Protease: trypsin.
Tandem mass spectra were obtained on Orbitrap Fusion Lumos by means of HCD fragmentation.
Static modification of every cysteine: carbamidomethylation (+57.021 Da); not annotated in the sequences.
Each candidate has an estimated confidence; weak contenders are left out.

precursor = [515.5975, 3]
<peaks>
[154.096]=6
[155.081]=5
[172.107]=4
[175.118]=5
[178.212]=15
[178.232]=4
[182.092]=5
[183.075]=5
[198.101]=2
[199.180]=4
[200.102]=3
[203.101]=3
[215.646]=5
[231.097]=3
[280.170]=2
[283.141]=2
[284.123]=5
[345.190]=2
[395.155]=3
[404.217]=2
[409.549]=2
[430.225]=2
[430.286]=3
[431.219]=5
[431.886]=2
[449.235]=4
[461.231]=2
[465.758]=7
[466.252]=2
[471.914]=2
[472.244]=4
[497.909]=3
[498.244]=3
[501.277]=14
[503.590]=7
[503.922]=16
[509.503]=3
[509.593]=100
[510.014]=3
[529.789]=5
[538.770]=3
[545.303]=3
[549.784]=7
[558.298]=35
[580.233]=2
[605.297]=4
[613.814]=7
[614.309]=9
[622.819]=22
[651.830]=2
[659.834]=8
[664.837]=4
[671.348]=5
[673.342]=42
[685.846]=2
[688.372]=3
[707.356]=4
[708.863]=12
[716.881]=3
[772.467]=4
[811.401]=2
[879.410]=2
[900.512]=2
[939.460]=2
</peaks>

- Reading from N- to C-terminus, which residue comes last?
  That is arginine (R).

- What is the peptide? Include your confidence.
  QATENAK(+114.04)EEVRR (prob. 0.99)

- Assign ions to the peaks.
  a2 = 172.11, y1 = 175.12, b2-H2O = 182.09, b2-NH3 = 183.08, b2 = 200.10, int TE-CO = 203.10, y3^2 = 215.65, int TE = 231.10, y4^2 = 280.17, b3-H2O = 283.14, b3-NH3 = 284.12, y3 = 430.29, y6^2 = 465.76, y7^2 = 501.28, p-H2O^3 = 509.59, y8-NH3^2 = 549.78, y8^2 = 558.30, y9-H2O^2 = 613.81, y9-NH3^2 = 614.31, y9^2 = 622.82, y10-NH3^2 = 664.84, y5-NH3 = 671.35, y10^2 = 673.34, y5 = 688.37, y11^2 = 708.86